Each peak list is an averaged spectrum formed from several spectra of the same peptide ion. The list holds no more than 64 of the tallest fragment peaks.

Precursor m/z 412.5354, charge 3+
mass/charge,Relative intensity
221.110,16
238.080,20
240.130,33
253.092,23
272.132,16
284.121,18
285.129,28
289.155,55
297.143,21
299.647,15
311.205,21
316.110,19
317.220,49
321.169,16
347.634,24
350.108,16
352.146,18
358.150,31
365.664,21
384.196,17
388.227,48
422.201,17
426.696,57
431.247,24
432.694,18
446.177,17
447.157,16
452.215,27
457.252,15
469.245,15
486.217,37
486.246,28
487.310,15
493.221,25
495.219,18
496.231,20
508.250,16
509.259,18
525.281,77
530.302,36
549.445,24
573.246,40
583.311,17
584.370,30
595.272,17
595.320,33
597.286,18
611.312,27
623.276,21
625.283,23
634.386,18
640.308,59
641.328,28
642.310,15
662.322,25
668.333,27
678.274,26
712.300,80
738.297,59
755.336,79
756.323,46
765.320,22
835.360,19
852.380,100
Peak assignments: 289.155: y2 +NR | 388.227: y3 +V | 525.281: y4 +H | 640.308: y5 +D | 755.336: y6 +N(+0.98) | 852.380: y7 +P | 426.696: y7^2 | 495.219: y8^2 +H | 384.196: b3 +FVH | 272.132: y2-NH3 | 508.250: y4-NH3 | 623.276: y5-NH3 | 738.297: y6-NH3 | 835.360: y7-NH3 | 486.217: y8-H2O^2 | 347.634: b6-NH3^2 | 678.274: internal PN(+0.98)DHVN
ID: FVHPN(+0.98)DHVNR
Probability: 0.99
Alternatives: n/a
Elemental formula: C54H78N18O16 | Residues the ladder does not order: F1-V2, N9-R10

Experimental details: The sample originates from Zea mays. Fragmentation | CID.